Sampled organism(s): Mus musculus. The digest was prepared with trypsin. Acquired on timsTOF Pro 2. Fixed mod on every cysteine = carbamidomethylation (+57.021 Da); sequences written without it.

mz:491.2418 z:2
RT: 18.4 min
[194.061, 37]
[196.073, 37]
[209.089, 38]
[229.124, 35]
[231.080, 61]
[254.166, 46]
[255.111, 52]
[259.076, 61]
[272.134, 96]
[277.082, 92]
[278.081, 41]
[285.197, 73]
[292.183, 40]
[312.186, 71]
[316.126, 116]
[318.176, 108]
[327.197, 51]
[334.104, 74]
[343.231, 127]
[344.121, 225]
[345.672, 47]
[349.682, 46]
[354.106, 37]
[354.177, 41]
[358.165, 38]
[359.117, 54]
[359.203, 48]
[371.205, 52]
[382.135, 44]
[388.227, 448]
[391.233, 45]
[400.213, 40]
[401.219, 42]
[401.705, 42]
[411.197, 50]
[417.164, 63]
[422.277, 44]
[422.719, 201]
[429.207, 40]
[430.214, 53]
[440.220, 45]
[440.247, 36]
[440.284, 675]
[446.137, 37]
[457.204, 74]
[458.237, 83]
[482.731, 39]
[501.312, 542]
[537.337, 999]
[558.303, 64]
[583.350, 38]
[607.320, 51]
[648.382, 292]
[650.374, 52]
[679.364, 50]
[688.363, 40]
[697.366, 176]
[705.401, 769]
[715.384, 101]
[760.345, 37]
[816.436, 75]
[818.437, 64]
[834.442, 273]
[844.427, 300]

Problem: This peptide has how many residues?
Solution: Residues: 8.

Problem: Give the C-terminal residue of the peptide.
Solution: R, that is, arginine.

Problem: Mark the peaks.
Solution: 388.227 is y(3) | 501.312 is y(4) | 648.382 is y(5) | 705.401 is y(6) | 834.442 is y(7) | 277.082 is b(2) | 334.104 is b(3) | 272.134 is y(2)-NH3 | 371.205 is y(3)-NH3 | 816.436 is y(7)-H2O | 259.076 is b(2)-H2O | 482.731 is parent-NH3 2+

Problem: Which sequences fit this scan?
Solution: M(ox)EGFIVNR
ID confidence: 99%
Another precursor seems to contribute: AVLCPPPVK/2 at m/z 490.78, with 343.231 is y(3) | 440.284 is y(4) | 537.337 is y(5) | 697.366 is y(6)